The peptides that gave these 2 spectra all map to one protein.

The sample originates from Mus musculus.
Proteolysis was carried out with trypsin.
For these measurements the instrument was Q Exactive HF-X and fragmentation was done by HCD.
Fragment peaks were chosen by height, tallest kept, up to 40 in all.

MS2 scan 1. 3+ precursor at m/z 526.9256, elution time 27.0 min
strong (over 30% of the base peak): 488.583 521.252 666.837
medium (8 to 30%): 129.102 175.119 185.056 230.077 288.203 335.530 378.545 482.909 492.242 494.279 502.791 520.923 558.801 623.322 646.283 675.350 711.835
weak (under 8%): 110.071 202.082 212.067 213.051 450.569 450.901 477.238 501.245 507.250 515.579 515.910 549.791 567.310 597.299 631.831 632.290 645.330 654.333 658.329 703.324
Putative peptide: DNSEEFRQRELR
Estimated probability: 99%
Ions assigned:
- y1, 175.119
- a2, 202.082
- b2-H2O, 212.067
- b2-NH3, 213.051
- b2, 230.077
- y2, 288.203
- y10+++, 450.569
- y10+++ 13C, 450.901
- y11+++, 488.583
- y7-NH3++, 494.279
- y7++, 502.791
- prec-H2O+++, 520.923
- prec-NH3+++, 521.252
- y8-NH3++, 558.801
- y8++, 567.310
- y9-NH3++, 623.322
- y9++, 631.831
- b10++, 646.283
- y10-NH3++, 666.837
- y10++, 675.350

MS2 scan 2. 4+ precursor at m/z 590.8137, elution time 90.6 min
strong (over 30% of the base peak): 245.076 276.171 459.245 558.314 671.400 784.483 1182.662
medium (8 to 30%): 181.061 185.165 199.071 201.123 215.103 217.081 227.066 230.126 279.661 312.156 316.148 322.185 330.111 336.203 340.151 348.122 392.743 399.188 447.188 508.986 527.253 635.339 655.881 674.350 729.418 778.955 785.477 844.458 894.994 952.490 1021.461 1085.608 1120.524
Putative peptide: EDIVDTMVFKPSDVLLVHFR
Estimated probability: 99%
Ions assigned:
- int. VD, 215.103
- a2, 217.081
- b2-H2O, 227.066
- y3++, 230.126
- b2, 245.076
- int. FK, 276.171
- y4++, 279.661
- int. VDT, 316.148
- y2, 322.185
- int. DTM-H2O, 330.111
- y5++, 336.203
- b3-H2O, 340.151
- int. DTM, 348.122
- y6++, 392.743
- int. PSDV, 399.188
- int. VDTM, 447.188
- y3, 459.245
- y4, 558.314
- y16+++, 635.339
- y11++, 655.881
- y5, 671.400
- y12++, 729.418
- y13++, 778.955
- y6, 784.483
- y14++, 844.458
- y15++, 894.994
- y9, 1085.608
- y10, 1182.662

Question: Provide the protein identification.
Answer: Ataxin-2-like protein (Atxn2l, Q7TQH0).

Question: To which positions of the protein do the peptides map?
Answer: EDIVDTMVFKPSDVLLVHFR (175-194), DNSEEFRQRELR (282-293).

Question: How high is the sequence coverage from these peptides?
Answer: The peptides cover 32 of the 1049 residues, i.e. 3%.